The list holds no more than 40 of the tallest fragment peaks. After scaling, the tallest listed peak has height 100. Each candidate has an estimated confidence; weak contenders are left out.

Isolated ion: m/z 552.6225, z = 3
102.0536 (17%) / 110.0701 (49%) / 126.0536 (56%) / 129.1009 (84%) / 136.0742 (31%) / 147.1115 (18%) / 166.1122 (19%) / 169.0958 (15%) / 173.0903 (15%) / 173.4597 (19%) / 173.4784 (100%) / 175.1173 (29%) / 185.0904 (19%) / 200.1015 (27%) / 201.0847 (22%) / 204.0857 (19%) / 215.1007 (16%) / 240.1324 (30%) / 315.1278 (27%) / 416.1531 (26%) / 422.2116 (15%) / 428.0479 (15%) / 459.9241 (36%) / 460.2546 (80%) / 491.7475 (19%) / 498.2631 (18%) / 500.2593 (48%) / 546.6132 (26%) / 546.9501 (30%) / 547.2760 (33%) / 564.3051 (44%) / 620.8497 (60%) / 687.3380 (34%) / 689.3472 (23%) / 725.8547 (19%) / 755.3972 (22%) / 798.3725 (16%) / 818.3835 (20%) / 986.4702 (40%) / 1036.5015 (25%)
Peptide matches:
1. YDHLKPIAEEERR [99%]
Monoisotopic mass: 1654.8427 Da
Share of listed intensity explained: 42%
Bonds covered: 8 of 12
Neutral mass: 1654.846 Da
Fragment matches:
* 102.05 = immonium E
* 110.07 = immonium H
* 136.07 = immonium Y
* 166.11 = y2^2
* 175.12 = y1
* 416.15 = b3
* 459.92 = y11^3
* 460.25 = y3
* 491.75 = y8-17^2
* 498.26 = y12^3
* 500.26 = y8^2
* 546.61 = precursor-18^3
* 546.95 = precursor-18^3 iso1
* 564.31 = y9^2
* 620.85 = y10^2

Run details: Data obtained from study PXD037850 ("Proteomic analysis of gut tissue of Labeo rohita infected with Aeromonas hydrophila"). Material from Labeo rohita was analysed. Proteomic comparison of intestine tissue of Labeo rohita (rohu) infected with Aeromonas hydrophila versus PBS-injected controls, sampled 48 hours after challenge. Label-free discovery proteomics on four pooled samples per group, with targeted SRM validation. Experimental condition: material: intestine tissue; treatment: vehicle (PBS injection); time: 48 hours post infection. Protease for the digest: trypsin. The instrument in this experiment was Orbitrap Fusion; ions were fragmented by HCD.